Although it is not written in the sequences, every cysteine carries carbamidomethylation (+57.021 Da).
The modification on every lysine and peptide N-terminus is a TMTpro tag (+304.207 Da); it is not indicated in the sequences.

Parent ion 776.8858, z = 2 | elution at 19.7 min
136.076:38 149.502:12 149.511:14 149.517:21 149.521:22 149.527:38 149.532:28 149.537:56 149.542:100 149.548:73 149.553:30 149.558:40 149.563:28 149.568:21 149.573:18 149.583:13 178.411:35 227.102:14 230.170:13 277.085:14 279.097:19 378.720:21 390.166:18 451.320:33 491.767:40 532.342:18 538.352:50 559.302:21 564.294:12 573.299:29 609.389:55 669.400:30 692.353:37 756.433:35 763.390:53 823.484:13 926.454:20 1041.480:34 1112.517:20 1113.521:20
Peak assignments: 532.342 = b2; 669.400 = b3; 756.433 = b4; 491.767 = b6++; 573.299 = b7++; 277.085 = y2-H2O; 390.166 = y3-H2O; 564.294 = b7-H2O++; 136.076 = imm. Y
Ranking:
1. NLHSPEYLEM[Oxidation] (almost certain, 99%)
Formula: C62[13C]7H106N14[15N]2O22S
Monoisotopic mass: 1551.7564 Da
Precursor error: +0.4 ppm
Source protein: Ubiquitin-protein ligase E3A (UBE3A, Q05086)
Residues: 295-304
Precursor neutral mass: 1551.757 Da
Termini: one end was not made by the enzyme
Order not shown by the fragments: N1-L2, P5-E6, L8-M10

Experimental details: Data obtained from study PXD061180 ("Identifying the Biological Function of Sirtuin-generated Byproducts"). The origin of the sample is Homo sapiens. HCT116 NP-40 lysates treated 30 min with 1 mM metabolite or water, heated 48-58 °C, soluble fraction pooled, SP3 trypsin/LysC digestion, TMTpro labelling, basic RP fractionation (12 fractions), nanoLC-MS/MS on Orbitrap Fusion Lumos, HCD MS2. Recorded for this sample: strain: HCT116; material: cell lysate; extract: soluble fraction after 48-58 °C heat gradient; multiplexed treatments: water control, O-acetyl-ADP-ribose, ADP-ribose, nicotinamide, NAD, AMP (1 mM each). Digestion of the proteins employed trypsin. Fragmentation by HCD; spectra measured on Orbitrap Fusion Lumos.